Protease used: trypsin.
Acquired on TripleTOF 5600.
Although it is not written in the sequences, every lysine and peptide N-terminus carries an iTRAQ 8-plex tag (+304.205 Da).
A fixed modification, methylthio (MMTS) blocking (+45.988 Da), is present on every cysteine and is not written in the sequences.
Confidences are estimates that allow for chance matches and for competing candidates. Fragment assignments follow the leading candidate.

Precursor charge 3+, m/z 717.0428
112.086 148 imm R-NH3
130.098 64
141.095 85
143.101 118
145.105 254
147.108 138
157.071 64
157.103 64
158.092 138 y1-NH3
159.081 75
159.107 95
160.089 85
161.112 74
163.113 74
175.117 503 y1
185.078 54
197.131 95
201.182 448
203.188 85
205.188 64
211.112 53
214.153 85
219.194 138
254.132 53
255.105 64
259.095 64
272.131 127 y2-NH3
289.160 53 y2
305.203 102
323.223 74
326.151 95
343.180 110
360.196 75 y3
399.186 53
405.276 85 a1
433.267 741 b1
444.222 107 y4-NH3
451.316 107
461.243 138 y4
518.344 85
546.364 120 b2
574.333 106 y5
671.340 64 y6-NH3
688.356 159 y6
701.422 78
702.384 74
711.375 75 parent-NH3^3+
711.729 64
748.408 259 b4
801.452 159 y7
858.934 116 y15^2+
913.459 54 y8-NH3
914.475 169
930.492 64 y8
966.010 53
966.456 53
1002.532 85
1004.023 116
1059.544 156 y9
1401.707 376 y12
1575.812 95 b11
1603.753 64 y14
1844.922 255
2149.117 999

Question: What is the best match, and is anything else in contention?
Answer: {"QISDGEREELNLTANR": 0.99}

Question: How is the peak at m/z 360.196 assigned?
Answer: m/z 360.196 represents y3, namely the last 3 residues (ANR), charge 1+.